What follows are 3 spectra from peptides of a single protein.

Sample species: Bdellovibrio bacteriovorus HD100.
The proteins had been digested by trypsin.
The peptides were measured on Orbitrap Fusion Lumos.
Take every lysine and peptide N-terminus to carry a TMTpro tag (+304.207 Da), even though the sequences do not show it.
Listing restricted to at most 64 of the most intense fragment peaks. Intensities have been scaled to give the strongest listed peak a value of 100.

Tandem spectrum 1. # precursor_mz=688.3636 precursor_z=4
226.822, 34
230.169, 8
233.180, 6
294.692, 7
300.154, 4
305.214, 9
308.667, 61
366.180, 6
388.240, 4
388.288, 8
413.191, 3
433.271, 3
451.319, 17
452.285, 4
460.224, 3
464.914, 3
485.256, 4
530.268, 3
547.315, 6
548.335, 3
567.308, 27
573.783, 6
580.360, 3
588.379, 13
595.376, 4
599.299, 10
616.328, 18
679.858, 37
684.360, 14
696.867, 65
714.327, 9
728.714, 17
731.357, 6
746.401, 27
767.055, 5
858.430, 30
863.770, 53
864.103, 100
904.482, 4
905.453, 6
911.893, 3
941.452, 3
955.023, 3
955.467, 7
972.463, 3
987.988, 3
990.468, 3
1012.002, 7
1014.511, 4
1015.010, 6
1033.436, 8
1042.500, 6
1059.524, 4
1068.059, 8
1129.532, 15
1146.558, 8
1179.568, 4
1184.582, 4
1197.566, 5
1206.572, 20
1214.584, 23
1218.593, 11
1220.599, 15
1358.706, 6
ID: FDYDKDVISSLQDNNGRR, probability 99%
Matched peaks:
226.822, 34 [?]
230.169, 8 [?]
233.180, 6 [?]
294.692, 7 [?]
300.154, 4 [y5-NH3^2+]
305.214, 9 [tag ion]
308.667, 61 [y5^2+]
366.180, 6 [y6^2+]
388.240, 4 [y3]
388.288, 8 [?]
413.191, 3 [?]
433.271, 3 [?]
451.319, 17 [?]
452.285, 4 [b1]
460.224, 3 [?]
464.914, 3 [?]
485.256, 4 [y4-NH3]
530.268, 3 [y9^2+]
547.315, 6 [?]
548.335, 3 [int(DK)]
567.308, 27 [b2]
573.783, 6 [y10^2+]
580.360, 3 [?]
588.379, 13 [?]
595.376, 4 [?]
599.299, 10 [y5-NH3]
616.328, 18 [y5]
679.858, 37 [y12^2+]
684.360, 14 [?]
696.867, 65 [b6^2+]
714.327, 9 [y6-NH3]
728.714, 17 [y16^3+]
731.357, 6 [y6]
746.401, 27 [b7^2+]
767.055, 5 [y17^3+]
858.430, 30 [?]
863.770, 53 [?]
864.103, 100 [?]
904.482, 4 [?]
905.453, 6 [?]
911.893, 3 [?]
941.452, 3 [?]
955.023, 3 [?]
955.467, 7 [y8-NH3]
972.463, 3 [?]
987.988, 3 [?]
990.468, 3 [?]
1012.002, 7 [?]
1014.511, 4 [?]
1015.010, 6 [?]
1033.436, 8 [?]
1042.500, 6 [y9-NH3]
1059.524, 4 [y9]
1068.059, 8 [b13^2+]
1129.532, 15 [y10-NH3]
1146.558, 8 [y10]
1179.568, 4 [?]
1184.582, 4 [?]
1197.566, 5 [?]
1206.572, 20 [?]
1214.584, 23 [?]
1218.593, 11 [?]
1220.599, 15 [?]
1358.706, 6 [y12]

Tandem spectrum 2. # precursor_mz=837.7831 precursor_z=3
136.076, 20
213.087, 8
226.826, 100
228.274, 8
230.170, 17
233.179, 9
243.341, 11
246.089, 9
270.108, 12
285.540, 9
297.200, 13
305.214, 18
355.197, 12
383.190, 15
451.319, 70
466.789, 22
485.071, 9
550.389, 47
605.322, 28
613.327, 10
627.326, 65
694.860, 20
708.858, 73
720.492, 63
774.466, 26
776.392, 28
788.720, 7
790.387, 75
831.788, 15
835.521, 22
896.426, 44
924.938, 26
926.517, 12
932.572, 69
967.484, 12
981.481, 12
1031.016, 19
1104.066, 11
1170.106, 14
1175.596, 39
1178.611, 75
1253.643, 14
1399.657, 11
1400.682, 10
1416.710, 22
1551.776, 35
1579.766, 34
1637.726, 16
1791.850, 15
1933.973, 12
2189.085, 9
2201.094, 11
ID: NADRISYEYYPDGLVK, probability 99%
Matched peaks:
136.076, 20 [imm. Y]
213.087, 8 [int(PD)]
226.826, 100 [?]
228.274, 8 [?]
230.170, 17 [?]
233.179, 9 [?]
243.341, 11 [?]
246.089, 9 [?]
270.108, 12 [int(PDG)]
285.540, 9 [?]
297.200, 13 [?]
305.214, 18 [tag ion]
355.197, 12 [?]
383.190, 15 [int(PDGL)]
451.319, 70 [y1]
466.789, 22 [y6^2+]
485.071, 9 [?]
550.389, 47 [y2]
605.322, 28 [b3]
613.327, 10 [?]
627.326, 65 [b8^2+]
694.860, 20 [?]
708.858, 73 [b9^2+]
720.492, 63 [y4]
774.466, 26 [?]
776.392, 28 [?]
788.720, 7 [?]
790.387, 75 [b10^2+]
831.788, 15 [prec-H2O^3+]
835.521, 22 [y5]
896.426, 44 [b12^2+]
924.938, 26 [b13^2+]
926.517, 12 [?]
932.572, 69 [y6]
967.484, 12 [?]
981.481, 12 [b14^2+]
1031.016, 19 [b15^2+]
1104.066, 11 [?]
1170.106, 14 [?]
1175.596, 39 [?]
1178.611, 75 [?]
1253.643, 14 [b8]
1399.657, 11 [?]
1400.682, 10 [?]
1416.710, 22 [b9]
1551.776, 35 [a10]
1579.766, 34 [b10]
1637.726, 16 [?]
1791.850, 15 [b12]
1933.973, 12 [?]
2189.085, 9 [?]
2201.094, 11 [?]

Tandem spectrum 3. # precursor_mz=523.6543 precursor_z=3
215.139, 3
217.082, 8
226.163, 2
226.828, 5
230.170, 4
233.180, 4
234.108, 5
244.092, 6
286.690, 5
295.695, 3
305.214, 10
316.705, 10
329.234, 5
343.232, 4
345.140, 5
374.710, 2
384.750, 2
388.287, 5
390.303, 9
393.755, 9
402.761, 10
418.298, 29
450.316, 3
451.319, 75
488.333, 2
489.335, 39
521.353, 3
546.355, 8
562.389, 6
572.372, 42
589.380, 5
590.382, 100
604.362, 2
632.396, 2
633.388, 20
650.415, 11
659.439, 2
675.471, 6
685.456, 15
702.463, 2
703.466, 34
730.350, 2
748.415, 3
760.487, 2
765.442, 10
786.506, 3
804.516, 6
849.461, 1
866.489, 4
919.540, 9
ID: IATITDQAK, probability 99%
Matched peaks:
215.139, 3 [int(TI)]
217.082, 8 [int(TD)]
226.163, 2 [y1^2+]
226.828, 5 [?]
230.170, 4 [?]
233.180, 4 [?]
234.108, 5 [?]
244.092, 6 [int(DQ)]
286.690, 5 [?]
295.695, 3 [?]
305.214, 10 [tag ion]
316.705, 10 [?]
329.234, 5 [?]
343.232, 4 [?]
345.140, 5 [int(TDQ)]
374.710, 2 [y4-NH3^2+]
384.750, 2 [?]
388.287, 5 [?]
390.303, 9 [a1]
393.755, 9 [?]
402.761, 10 [?]
418.298, 29 [b1]
450.316, 3 [?]
451.319, 75 [y1]
488.333, 2 [?]
489.335, 39 [b2]
521.353, 3 [?]
546.355, 8 [?]
562.389, 6 [a3]
572.372, 42 [b3-H2O]
589.380, 5 [?]
590.382, 100 [b3]
604.362, 2 [?]
632.396, 2 [?]
633.388, 20 [y3-NH3]
650.415, 11 [y3]
659.439, 2 [?]
675.471, 6 [a4]
685.456, 15 [b4-H2O]
702.463, 2 [?]
703.466, 34 [b4]
730.350, 2 [?]
748.415, 3 [y4-NH3]
760.487, 2 [?]
765.442, 10 [y4]
786.506, 3 [b5-H2O]
804.516, 6 [b5]
849.461, 1 [y5-NH3]
866.489, 4 [y5]
919.540, 9 [b6]

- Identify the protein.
  Similar to cell wall-associated protein wapA (Bd0109, Q6MRH5).

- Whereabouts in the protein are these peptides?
  FDYDKDVISSLQDNNGRR (207-224), NADRISYEYYPDGLVK (386-401), IATITDQAK (472-480).

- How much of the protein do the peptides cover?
  43 of 550 residues, which is 8%.